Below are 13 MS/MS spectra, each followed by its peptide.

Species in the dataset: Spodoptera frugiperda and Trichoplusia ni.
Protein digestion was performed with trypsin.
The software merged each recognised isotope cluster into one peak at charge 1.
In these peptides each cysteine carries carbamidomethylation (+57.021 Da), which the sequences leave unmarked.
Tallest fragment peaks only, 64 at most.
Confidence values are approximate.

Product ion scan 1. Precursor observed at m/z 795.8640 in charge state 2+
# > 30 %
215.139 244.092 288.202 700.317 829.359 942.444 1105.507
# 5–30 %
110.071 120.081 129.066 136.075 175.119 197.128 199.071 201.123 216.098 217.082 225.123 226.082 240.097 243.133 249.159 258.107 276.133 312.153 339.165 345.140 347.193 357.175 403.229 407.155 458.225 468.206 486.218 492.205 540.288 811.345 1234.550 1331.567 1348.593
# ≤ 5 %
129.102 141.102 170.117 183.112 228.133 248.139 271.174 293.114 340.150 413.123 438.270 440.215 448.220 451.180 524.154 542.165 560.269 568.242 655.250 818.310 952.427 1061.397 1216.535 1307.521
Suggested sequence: EINEYIECHDIR (99%)
Elemental formula: C67H103N19O24S | Intensity explained: 79% | Measured neutral mass: 1589.713 Da | Order taken from the database: E1-I2
Fragment matches:
immonium H: 110.071
immonium Y: 136.075
y1: 175.119
a2: 215.139
int NE-CO: 216.098
b2-H2O: 225.123
int NE-H2O: 226.082
int IN: 228.133
b2: 243.133
int NE: 244.092
y2-NH3: 271.174
y2: 288.202
int EY: 293.114
b3-H2O: 339.165
b3-NH3: 340.150
b3: 357.175
y3: 403.229
int NEY: 407.155
int CHD: 413.123
a4: 458.225
b4-H2O: 468.206
b4: 486.218
y4: 540.288
int ECHD: 542.165
y5: 700.317
y6-H2O: 811.345
y6: 829.359
y7: 942.444
y8: 1105.507
y9-H2O: 1216.535
y9: 1234.550
y10-NH3: 1331.567
y10: 1348.593

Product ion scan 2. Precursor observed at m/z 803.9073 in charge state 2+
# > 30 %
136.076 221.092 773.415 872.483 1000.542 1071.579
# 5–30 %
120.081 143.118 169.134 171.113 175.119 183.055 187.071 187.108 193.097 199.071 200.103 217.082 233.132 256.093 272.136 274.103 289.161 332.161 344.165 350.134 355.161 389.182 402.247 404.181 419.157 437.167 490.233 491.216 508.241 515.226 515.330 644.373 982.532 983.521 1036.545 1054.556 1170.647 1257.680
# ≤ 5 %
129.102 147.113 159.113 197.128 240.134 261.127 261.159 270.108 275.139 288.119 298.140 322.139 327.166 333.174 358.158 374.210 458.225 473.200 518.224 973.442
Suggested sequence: YGESVAQVEELINR (99%)
Elemental formula: C69H111N19O25 | Intensity explained: 75% | Measured neutral mass: 1605.800 Da | Order taken from the database: Y1-G2
Fragment matches:
immonium Y: 136.076
int VA-CO: 143.118
int SV-CO: 159.113
int VA: 171.113
y1: 175.119
int GE: 187.071
int SV: 187.108
a2: 193.097
int ES-H2O: 199.071
int AQ: 200.103
int ES: 217.082
b2: 221.092
int GES-H2O: 256.093
y2-NH3: 272.136
int GES: 274.103
y2: 289.161
a3: 322.139
b3: 350.134
int VEE: 358.158
y3: 402.247
b4-H2O: 419.157
b4: 437.167
y4: 515.330
b5-H2O: 518.224
y5: 644.373
y6: 773.415
y7: 872.483
y8-H2O: 982.532
y8-NH3: 983.521
y8: 1000.542
y9-NH3: 1054.556
y9: 1071.579
y10: 1170.647
y11: 1257.680

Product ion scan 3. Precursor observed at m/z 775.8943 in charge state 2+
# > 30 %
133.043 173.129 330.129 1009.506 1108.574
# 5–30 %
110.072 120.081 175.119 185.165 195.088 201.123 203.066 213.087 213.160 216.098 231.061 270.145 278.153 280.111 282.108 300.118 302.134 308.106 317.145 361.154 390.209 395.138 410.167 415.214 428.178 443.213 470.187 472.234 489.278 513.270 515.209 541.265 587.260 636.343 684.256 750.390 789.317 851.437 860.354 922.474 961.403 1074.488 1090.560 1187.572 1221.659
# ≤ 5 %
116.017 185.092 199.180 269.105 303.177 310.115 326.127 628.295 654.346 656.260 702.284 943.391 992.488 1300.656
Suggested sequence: DDVIVSATNFVSQR (99%)
Elemental formula: C66H107N19O24 | Intensity explained: 47% | Measured neutral mass: 1549.774 Da | Order taken from the database: none
Fragment matches:
immonium F: 120.081
y1: 175.119
int VI-CO: 185.165
a2: 203.066
int VI: 213.160
int TN: 216.098
b2: 231.061
a3: 302.134
y2: 303.177
b3: 330.129
y3: 390.209
b4: 443.213
y4: 489.278
y5: 636.343
y6: 750.390
y7: 851.437
y8: 922.474
y9-NH3: 992.488
y9: 1009.506
y10-H2O: 1090.560
y10: 1108.574
y11: 1221.659

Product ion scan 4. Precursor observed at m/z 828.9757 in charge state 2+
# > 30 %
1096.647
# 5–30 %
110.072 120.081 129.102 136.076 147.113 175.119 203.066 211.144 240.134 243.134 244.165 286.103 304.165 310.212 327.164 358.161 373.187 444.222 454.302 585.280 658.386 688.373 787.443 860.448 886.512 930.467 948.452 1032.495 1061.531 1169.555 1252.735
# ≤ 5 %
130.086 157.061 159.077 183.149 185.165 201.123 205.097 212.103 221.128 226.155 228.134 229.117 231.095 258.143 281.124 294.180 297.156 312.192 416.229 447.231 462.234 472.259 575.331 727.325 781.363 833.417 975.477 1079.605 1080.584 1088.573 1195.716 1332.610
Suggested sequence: ASVFGVPLVVGALGGTGR (99%)
Elemental formula: C75H125N21O21 | Intensity explained: 51% | Measured neutral mass: 1655.937 Da | Order taken from the database: A1-S2, P7-L8, G11-L13, G14-G17
Fragment matches:
immonium F: 120.081
b2: 159.077
y1: 175.119
int PL-CO: 183.149
int FG: 205.097
int PL: 211.144
int VGA: 228.134
b3-H2O: 240.134
b3: 258.143
int VFG: 304.165
int VPL: 310.212
y4-NH3: 373.187
b5-H2O: 444.222
y5: 447.231
b5: 462.234
y8: 688.373
y9: 787.443
y10: 886.512
y12: 1096.647
y13: 1195.716
y14: 1252.735

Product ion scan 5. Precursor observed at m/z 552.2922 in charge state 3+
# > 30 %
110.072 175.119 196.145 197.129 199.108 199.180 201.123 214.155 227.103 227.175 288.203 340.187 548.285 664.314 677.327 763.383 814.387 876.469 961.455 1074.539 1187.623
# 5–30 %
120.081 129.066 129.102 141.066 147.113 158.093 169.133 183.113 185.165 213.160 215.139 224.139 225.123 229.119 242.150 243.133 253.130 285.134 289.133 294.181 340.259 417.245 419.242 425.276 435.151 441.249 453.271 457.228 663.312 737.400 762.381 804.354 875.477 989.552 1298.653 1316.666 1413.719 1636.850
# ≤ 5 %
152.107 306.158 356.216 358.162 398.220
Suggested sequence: QLPELLFHMEELR (98%)
Elemental formula: C75H119N19O21S | Intensity explained: 41% | Measured neutral mass: 1653.855 Da | Order taken from the database: Q1-L2, M9-E10
Fragment matches:
immonium H: 110.072
immonium F: 120.081
y1-NH3: 158.093
y1: 175.119
a2: 214.155
b2-H2O: 224.139
b2-NH3: 225.123
b2: 242.150
y2: 288.203
int LPE: 340.187
int ELL: 356.216
int LFH: 398.220
y3: 417.245
int LPEL: 453.271
y5: 677.327
int PELLFH: 737.400
y6: 814.387
y7: 961.455
y8: 1074.539
y9: 1187.623
y10-H2O: 1298.653
y10: 1316.666
y11: 1413.719

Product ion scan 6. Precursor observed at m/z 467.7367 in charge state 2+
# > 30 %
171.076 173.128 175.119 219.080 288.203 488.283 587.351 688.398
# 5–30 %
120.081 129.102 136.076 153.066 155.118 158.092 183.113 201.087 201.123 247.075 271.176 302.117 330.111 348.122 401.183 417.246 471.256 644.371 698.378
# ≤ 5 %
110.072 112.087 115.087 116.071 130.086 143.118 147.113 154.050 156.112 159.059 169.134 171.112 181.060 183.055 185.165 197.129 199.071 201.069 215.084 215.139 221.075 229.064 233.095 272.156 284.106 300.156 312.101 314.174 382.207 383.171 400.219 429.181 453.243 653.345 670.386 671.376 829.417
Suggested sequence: DMTVAELR (99%)
Elemental formula: C38H67N11O14S | Intensity explained: 73% | Measured neutral mass: 933.459 Da | Order taken from the database: D1-M2
Fragment matches:
immonium R-NH3: 112.087
int VA-CO: 143.118
y1-NH3: 158.092
int VA: 171.112
int TV-CO: 173.128
y1: 175.119
int TV-H2O: 183.113
int AE: 201.087
int TV: 201.123
int MT-H2O: 215.084
a2: 219.080
b2-H2O: 229.064
int MT: 233.095
b2: 247.075
y2-NH3: 271.176
y2: 288.203
int VAE: 300.156
b3-H2O: 330.111
b3: 348.122
y3-NH3: 400.219
y3: 417.246
b4-H2O: 429.181
y4-NH3: 471.256
y4: 488.283
y5: 587.351
y6-H2O: 670.386
y6-NH3: 671.376
y6: 688.398

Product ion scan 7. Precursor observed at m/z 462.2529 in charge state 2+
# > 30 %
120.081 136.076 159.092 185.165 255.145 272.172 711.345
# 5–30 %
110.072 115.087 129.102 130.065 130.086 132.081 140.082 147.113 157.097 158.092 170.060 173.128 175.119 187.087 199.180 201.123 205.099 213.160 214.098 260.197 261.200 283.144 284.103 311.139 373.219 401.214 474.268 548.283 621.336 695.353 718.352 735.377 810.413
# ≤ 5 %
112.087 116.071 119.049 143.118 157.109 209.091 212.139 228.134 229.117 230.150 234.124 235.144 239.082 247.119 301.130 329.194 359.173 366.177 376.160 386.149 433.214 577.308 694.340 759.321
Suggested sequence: LVYFEPR (99%)
Elemental formula: C45H66N10O11 | Intensity explained: 61% | Measured neutral mass: 922.491 Da | Order taken from the database: none
Fragment matches:
immonium R-NH3: 112.087
immonium F: 120.081
immonium Y: 136.076
y1-H2O: 157.109
y1-NH3: 158.092
y1: 175.119
a2: 185.165
b2: 213.160
y2-NH3: 255.145
y2: 272.172
int YF-CO: 283.144
int YF: 311.139
y3: 401.214
y4: 548.283
y5: 711.345
y6: 810.413

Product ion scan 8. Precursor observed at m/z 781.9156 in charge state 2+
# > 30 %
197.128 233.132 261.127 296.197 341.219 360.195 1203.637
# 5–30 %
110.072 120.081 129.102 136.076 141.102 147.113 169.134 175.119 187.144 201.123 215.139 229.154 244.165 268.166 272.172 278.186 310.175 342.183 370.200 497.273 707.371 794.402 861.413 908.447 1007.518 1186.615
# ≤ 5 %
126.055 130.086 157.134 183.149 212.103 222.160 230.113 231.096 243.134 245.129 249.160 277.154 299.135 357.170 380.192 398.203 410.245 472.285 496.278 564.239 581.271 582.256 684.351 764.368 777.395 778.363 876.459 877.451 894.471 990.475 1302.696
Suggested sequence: M(+15.99)LVPVVNSPNSVYK (99%)
Elemental formula: C70H115N17O21S | Intensity explained: 68% | Measured neutral mass: 1561.817 Da | Order taken from the database: M1-L2, P4-V5, P9-N10, S11-V12
Fragment matches:
y1-H2O: 129.102
y1-NH3: 130.086
immonium Y: 136.076
y1: 147.113
b2-CH4SO: 197.128
int PN: 212.103
a2: 233.132
b2: 261.127
b3-CH4SO: 296.197
int NSP: 299.135
y2: 310.175
b3-H2O: 342.183
b3: 360.195
int VNSP: 398.203
y4: 496.278
int PVVNS: 497.273
y6: 707.371
y7: 794.402
y8: 908.447
y9: 1007.518
y11-NH3: 1186.615
y11: 1203.637
y12: 1302.696

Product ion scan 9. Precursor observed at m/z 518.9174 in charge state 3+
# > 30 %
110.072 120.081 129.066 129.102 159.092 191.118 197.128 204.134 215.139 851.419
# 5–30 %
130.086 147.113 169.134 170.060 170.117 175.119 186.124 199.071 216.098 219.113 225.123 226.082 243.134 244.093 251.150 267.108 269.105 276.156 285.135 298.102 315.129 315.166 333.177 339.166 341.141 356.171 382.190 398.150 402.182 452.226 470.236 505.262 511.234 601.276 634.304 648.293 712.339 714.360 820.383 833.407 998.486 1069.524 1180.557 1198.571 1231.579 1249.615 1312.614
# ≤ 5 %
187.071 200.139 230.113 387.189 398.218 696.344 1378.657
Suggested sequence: EINEAFHLMHEGK (99%)
Elemental formula: C68H103N19O21S | Intensity explained: 69% | Measured neutral mass: 1553.730 Da | Order taken from the database: E1-I2
Fragment matches:
immonium H: 110.072
immonium F: 120.081
y1-H2O: 129.102
y1-NH3: 130.086
y1: 147.113
y2-H2O: 186.124
int EG: 187.071
int AF-CO: 191.118
y2: 204.134
a2: 215.139
int NE-CO: 216.098
int AF: 219.113
b2-H2O: 225.123
int NE-H2O: 226.082
b2: 243.134
int NE: 244.093
int HL: 251.150
int HE: 267.108
int MH: 269.105
int FH: 285.135
int NEA: 315.129
y3-H2O: 315.166
y3: 333.177
b3-H2O: 339.166
int AFH: 356.171
int HLM: 382.190
int MHE: 398.150
int FHL: 398.218
y4-H2O: 452.226
y4: 470.236
int LMHE: 511.234
y5: 601.276
y11-NH3²⁺: 648.293
y6-H2O: 696.344
y6: 714.360
y7-H2O: 833.407
y7: 851.419
y8: 998.486
y9: 1069.524
y10-H2O: 1180.557
y10: 1198.571
y11: 1312.614

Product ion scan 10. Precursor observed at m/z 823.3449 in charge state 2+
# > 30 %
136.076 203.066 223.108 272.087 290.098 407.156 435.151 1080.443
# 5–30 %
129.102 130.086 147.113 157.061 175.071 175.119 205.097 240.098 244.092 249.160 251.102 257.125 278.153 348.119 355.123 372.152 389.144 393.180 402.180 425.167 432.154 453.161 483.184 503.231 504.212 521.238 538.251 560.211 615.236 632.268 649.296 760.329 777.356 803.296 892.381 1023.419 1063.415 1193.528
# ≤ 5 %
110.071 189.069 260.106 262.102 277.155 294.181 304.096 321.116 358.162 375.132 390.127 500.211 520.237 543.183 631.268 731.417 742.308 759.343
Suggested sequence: SDSYIGMDQQQDMK (99%)
Elemental formula: C66H104N18O27S2 | Intensity explained: 81% | Measured neutral mass: 1644.675 Da | Order taken from the database: S1-D2
Fragment matches:
y1-H2O: 129.102
y1-NH3: 130.086
immonium Y: 136.076
y1: 147.113
a2: 175.071
int GM: 189.069
b2: 203.066
int SY-CO: 223.108
int DQ: 244.092
int YI-CO: 249.160
int SY: 251.102
int QQ: 257.125
a3: 262.102
b3-H2O: 272.087
int YI: 277.155
y2: 278.153
b3: 290.098
int GMD: 304.096
int DQQ: 372.152
int MDQ: 375.132
y3: 393.180
a4: 425.167
int GMDQ: 432.154
b4-H2O: 435.151
b4: 453.161
int DQQQ: 500.211
y4-H2O: 503.231
y4-NH3: 504.212
y4: 521.238
y5-NH3: 632.268
y5: 649.296
y6-H2O: 759.343
y6-NH3: 760.329
y6: 777.356
y7: 892.381
y8: 1023.419
y9-NH3: 1063.415
y9: 1080.443
y10: 1193.528

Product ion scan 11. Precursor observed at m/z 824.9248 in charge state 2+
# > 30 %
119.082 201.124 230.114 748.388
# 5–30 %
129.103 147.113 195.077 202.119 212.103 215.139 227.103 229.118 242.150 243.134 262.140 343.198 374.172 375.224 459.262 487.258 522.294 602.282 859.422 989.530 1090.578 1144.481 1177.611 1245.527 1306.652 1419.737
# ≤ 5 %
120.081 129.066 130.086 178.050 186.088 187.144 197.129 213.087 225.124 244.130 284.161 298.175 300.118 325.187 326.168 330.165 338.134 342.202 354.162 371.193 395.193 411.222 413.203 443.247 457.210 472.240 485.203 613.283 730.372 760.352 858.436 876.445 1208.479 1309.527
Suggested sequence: TQLESTLQPEFIDK (99%)
Elemental formula: C73H117N17O26 | Intensity explained: 77% | Measured neutral mass: 1647.835 Da | Order taken from the database: T1-Q2, P9-E10
Fragment matches:
immonium F: 120.081
y1-H2O: 129.103
y1-NH3: 130.086
y1: 147.113
int TL-CO: 187.144
int TL-H2O: 197.129
int ID-CO: 201.124
a2: 202.119
b2-H2O: 212.103
b2-NH3: 213.087
int TL: 215.139
int LE-H2O: 225.124
int PE: 227.103
int ID: 229.118
b2: 230.114
int QL: 242.150
int LE: 243.134
y2-H2O: 244.130
y2: 262.140
b3-H2O: 325.187
b3-NH3: 326.168
int LES: 330.165
b3: 343.198
int QLE: 371.193
int PEF: 374.172
y3: 375.224
b4: 472.240
int PEFI: 487.258
y4: 522.294
int PEFID: 602.282
y6-H2O: 730.372
y6: 748.388
y7-H2O: 858.436
y7-NH3: 859.422
y7: 876.445
y8: 989.530
y9: 1090.578
y10: 1177.611
y11: 1306.652
y12: 1419.737

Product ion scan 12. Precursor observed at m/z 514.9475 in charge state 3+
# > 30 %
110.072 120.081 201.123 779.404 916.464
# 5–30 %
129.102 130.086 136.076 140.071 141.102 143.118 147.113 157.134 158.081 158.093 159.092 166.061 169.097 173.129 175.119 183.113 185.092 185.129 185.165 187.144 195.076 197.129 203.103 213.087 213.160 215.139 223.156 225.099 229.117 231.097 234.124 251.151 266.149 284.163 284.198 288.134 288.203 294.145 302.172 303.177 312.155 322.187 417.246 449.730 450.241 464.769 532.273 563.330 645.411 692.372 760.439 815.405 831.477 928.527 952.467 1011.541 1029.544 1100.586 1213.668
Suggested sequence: ETVLALHSELFGAR (99%)
Elemental formula: C69H111N19O21 | Intensity explained: 72% | Measured neutral mass: 1541.821 Da | Order taken from the database: E1-T2, G12-A13
Fragment matches:
immonium H: 110.072
immonium F: 120.081
int LA-CO: 157.134
y1-NH3: 158.093
int TV-CO: 173.129
y1: 175.119
int TV-H2O: 183.113
int LA: 185.129
int VL-CO: 185.165
int TV: 201.123
a2: 203.103
b2-H2O: 213.087
int VL: 213.160
int LH-CO: 223.156
int HS: 225.099
b2: 231.097
int LH: 251.151
int VLA: 284.198
a3: 302.172
y3: 303.177
b3-H2O: 312.155
int ALH: 322.187
y8-H2O²⁺: 449.730
y4: 450.241
y5: 563.330
y6: 692.372
y7: 779.404
y8: 916.464
y9-H2O: 1011.541
y9: 1029.544
y10: 1100.586
y11: 1213.668

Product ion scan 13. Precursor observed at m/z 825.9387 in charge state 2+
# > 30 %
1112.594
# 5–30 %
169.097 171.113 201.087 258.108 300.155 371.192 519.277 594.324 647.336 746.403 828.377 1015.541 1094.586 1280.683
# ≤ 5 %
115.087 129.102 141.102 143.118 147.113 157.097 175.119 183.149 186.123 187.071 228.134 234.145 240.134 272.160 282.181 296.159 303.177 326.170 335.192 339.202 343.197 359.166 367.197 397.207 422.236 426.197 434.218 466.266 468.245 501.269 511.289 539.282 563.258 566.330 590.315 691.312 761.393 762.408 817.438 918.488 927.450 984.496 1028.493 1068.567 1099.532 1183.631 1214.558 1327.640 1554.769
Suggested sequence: LGEAPAPPTAVGAPSTSK (99%)
Elemental formula: C72H119N19O25 | Intensity explained: 79% | Measured neutral mass: 1649.863 Da | Order taken from the database: L1-G2, P14-S15
Fragment matches:
y1-H2O: 129.102
int AP-CO: 141.102
a2: 143.118
y1: 147.113
int VG: 157.097
int AP: 169.097
b2: 171.113
int GE: 187.071
int EA: 201.087
int AVG: 228.134
y2: 234.145
int APA: 240.134
int GEA: 258.108
a3: 272.160
int PPT: 296.159
b3: 300.155
y3: 335.192
a4: 343.197
int APPT: 367.197
b4: 371.192
int PPTAV: 466.266
b5: 468.245
y5-H2O: 501.269
a6: 511.289
y5: 519.277
b6: 539.282
y6: 590.315
y7: 647.336
y8: 746.403
y9: 817.438
y10: 918.488
y11: 1015.541
y12-H2O: 1094.586
y12: 1112.594
y13: 1183.631
y14: 1280.683